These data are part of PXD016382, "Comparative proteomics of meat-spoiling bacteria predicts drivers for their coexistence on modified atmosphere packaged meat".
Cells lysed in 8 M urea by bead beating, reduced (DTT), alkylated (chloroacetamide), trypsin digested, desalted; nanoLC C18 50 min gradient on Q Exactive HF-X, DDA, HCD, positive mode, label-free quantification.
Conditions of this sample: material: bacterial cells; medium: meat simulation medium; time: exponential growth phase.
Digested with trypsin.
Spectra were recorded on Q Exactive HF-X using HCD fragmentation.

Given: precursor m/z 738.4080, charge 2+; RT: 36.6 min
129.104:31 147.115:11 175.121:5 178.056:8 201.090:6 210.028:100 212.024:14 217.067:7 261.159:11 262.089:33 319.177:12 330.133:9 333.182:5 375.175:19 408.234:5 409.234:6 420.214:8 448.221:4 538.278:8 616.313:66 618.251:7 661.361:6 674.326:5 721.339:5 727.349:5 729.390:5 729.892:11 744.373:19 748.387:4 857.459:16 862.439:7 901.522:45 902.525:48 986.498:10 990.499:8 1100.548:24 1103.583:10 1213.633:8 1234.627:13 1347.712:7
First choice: KLMLQNSQLSADK
Confidence: 99%
Precursor error: +13.6 ppm | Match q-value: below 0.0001 | Order not shown by the fragments: Q8-L9, A11-D12
Fragment ions: 147.115: y(1), 333.182: y(3), 420.214: y(4), 661.361: y(6), 748.387: y(7), 862.439: y(8), 990.499: y(9), 1103.583: y(10), 1234.627: y(11), 1347.712: y(12), 408.234: b(7)^2, 129.104: y(1)-H2O, 729.892: p-NH3^2
Probably co-isolated: M[Oxidation]NLNELQPAEGSR, charge 2, m/z 737.86; its peaks: 175.121: y(1), 262.089: b(2), 319.177: y(3), 375.175: b(3), 448.221: y(4), 616.313: y(6), 744.373: y(7), 857.459: y(8), 986.498: y(9), 1100.548: y(10), 1213.633: y(11)